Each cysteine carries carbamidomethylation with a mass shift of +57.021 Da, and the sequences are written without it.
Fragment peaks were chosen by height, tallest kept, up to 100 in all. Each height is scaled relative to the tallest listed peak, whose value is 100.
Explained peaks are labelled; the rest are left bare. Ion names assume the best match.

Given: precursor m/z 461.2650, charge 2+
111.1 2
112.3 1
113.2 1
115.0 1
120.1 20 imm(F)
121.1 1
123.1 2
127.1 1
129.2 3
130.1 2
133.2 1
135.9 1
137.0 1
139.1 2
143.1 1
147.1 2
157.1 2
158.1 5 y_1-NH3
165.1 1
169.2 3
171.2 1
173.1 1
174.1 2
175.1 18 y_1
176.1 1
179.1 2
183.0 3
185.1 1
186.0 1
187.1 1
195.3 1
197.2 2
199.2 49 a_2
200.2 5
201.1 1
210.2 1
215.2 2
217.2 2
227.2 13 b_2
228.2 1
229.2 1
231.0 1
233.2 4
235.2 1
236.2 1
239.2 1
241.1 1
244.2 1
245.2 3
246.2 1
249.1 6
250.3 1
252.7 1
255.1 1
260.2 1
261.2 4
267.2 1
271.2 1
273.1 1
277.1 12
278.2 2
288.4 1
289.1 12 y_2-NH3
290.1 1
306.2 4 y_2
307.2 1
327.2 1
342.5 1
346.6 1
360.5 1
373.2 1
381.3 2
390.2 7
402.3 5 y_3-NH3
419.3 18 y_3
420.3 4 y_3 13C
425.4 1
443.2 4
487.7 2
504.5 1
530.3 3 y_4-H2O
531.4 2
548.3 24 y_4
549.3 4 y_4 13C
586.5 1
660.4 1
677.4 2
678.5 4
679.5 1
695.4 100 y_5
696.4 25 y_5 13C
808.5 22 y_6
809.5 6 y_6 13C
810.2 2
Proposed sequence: LLFEIMR
Certainty: 0.99
Chemical formula: C43H72N10O10S
Error: +0.1 ppm
Bond coverage: 6 of 6
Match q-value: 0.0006
Protein match: Glucose-6-phosphate 1-dehydrogenase (zwf, P57405)
Protein positions: 423-429
Observed mass: 920.515 Da

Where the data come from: The sample analysed here came from Buchnera aphidicola str. APS (Acyrthosiphon pisum). Recorded for this sample: strain: APS (symbiont of Acyrthosiphon pisum); material: Buchnera cells isolated from pea aphids; host: Acyrthosiphon pisum line LSR1, 4th instar. The protease here was trypsin. The spectra were recorded on Orbitrap Fusion. Fragment m/z values are accurate only to about 0.5.